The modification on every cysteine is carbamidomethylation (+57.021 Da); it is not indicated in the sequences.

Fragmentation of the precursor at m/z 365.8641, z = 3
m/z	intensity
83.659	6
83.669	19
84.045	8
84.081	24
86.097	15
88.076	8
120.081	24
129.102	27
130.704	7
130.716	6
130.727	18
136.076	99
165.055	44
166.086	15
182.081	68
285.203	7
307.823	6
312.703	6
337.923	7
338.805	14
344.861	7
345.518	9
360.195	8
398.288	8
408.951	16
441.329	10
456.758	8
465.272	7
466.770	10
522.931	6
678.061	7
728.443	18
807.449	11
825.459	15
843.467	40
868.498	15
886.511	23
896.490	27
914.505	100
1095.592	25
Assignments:
y1+ 182.081
b2+ 285.203
b3+ 398.288
b6+ 728.443
b7+ 843.467
b8+ 914.505
b7-H2O+ 825.459
b8-H2O+ 896.490
a8+ 886.511
imm K-NH3 84.081
imm L/I 86.097
imm Y 136.076
Candidate: RKIKDSDAY
Estimated probability: 99%
Modified residues: none
Matched intensity: 56%
Bond coverage: 5 of 8
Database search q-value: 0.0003
Source protein: Up-regulator of cell proliferation (URGCP, Q8TCY9)
Position in protein: 481-489
Species: Homo sapiens
Neutral mass: 1094.570 Da
Order taken from the database: R1-K2, K4-S6

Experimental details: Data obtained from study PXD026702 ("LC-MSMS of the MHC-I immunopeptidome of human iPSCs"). Biological source: Homo sapiens. The peptides were measured without protease digestion. The mass spectrometer used for acquisition was Q Exactive HF.